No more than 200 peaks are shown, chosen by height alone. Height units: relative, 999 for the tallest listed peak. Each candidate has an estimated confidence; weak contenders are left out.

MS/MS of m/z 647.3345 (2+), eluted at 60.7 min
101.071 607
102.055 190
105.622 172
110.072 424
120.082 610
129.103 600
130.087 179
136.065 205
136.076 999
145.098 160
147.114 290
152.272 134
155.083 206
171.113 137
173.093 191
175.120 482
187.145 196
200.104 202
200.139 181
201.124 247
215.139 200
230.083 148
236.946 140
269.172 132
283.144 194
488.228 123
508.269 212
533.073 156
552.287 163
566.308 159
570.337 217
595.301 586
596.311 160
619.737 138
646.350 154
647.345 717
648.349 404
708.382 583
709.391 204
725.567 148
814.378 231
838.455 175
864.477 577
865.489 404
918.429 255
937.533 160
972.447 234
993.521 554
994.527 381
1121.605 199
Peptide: ATQEGVISFWR
Conf.: firm
Formula: C59H88N16O17; Calculated monoisotopic mass: 1292.6513 Da; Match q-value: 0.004; Organism: Saccharomyces cerevisiae; Neutral mass: 1292.654 Da; Specificity: one end was not made by the enzyme; Order not fixed by the main ion series: A1-T2, G5-V6, F9-W10
Annotated peaks: 175.120 = y1 | 508.269 = y3 | 595.301 = y4 | 708.382 = y5 | 864.477 = y7 | 993.521 = y8 | 173.093 = b2 | 552.287 = y9-H2O 2+ | 155.083 = b2-H2O | 283.144 = b3-H2O | 145.098 = a2 | 101.071 = Imm-Q | 102.055 = Imm-E | 120.082 = Imm-F | 709.391 = y5 M+1 | 994.527 = y8 M+1

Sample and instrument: Derived from Saccharomyces cerevisiae. The sample: material: mitochondria; genotype: wild type; method: Orbitrap Exploris 480, DDA positive mode. The peptides result from digestion with trypsin. Fragment ions were generated by HCD.